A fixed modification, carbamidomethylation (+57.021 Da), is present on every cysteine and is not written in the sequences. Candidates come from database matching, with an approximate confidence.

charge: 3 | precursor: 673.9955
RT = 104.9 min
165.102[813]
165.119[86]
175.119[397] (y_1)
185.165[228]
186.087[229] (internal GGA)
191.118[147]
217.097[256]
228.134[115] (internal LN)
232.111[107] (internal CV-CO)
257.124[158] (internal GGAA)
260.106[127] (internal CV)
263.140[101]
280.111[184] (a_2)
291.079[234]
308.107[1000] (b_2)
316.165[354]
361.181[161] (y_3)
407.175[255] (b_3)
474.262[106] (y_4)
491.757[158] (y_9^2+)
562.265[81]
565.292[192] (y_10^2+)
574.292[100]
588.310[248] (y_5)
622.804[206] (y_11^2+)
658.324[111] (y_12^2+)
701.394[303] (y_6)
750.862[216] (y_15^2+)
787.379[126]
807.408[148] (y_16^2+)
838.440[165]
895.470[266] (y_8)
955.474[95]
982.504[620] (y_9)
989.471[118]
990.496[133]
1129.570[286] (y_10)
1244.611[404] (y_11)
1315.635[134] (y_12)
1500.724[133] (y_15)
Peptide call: FCVIGGAAN(+0.98)FSGHLNIADR - near certain, 99%
Mass error: +0.7 ppm
Backbone bonds with an ion: 13 of 18
Protein: UDP-3-O-acylglucosamine N-acyltransferase (lpxD, Q1LNE8)
Protein positions: 277-295
Organism: Cupriavidus metallidurans
Observed mass: 2018.965 Da

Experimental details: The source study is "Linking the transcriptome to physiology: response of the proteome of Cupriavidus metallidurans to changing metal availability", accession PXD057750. The material is from Cupriavidus metallidurans CH34. Experimental condition: medium: Tris-buffered mineral salt medium with sodium gluconate. Protease used: trypsin. Note that the data were acquired on Orbitrap Exploris 480 with HCD fragmentation.